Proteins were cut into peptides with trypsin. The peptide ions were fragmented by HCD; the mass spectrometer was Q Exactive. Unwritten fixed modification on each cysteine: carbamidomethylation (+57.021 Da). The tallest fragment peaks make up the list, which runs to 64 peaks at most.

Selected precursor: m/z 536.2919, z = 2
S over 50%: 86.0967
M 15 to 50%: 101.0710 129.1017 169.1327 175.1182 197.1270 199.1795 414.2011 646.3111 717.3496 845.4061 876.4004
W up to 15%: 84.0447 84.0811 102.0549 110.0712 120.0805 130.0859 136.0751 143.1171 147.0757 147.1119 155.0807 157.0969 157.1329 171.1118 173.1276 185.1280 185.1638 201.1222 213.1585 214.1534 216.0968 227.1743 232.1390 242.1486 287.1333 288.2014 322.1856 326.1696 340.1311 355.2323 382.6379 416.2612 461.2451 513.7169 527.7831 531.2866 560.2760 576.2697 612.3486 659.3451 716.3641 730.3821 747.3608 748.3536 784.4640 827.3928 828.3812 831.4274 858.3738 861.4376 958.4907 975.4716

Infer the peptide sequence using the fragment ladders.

For the precursor at m/z 536.2919 in charge state 2+, the neutral mass is 1070.569 Da.

For the y series, read from the C-terminus and start from water plus a proton (19.018):
y1 175.1182: +156.1004 = R
y2 288.2014: +113.0832 = L/I
y3 416.2612: +128.0598 = Q
y4 531.2866: +115.0254 = D
y5 646.3111: +115.0245 = D
y6 717.3496: +71.0385 = A
y7 845.4061: +128.0565 = Q
y8 958.4907: +113.0846 = L/I
From the end of the y ladder to the whole peptide (MH+): 113.09 = L/I

The b ions, taken from the N-terminus, build up from a proton (1.007):
b2 227.1743: +226.1670 = perhaps L/I + L/I
b3 355.2323: +128.0580 = Q

The matching sequence is ILQADDQLR, which has a calculated mass of 1070.572 Da. The masses do not tell L from I, so that choice is not read from the ladders.

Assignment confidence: 0.99
Fragment assignments: 86.0967 = L/I immonium, 199.1795 = a2, 717.3496 = y6, 845.4061 = y7, 414.2011 = y7-18^2, 175.1182 = y1, 101.0710 = Q immonium, 646.3111 = y5, 527.7831 = parent-17^2, 84.0447 = Q-17 immonium, 227.1743 = b2, 828.3812 = y7-17, 242.1486 = internal-LQ, 531.2866 = y4, 958.4907 = y8, 827.3928 = y7-18, 214.1534 = internal-LQ-28, 288.2014 = y2, 416.2612 = y3, 355.2323 = b3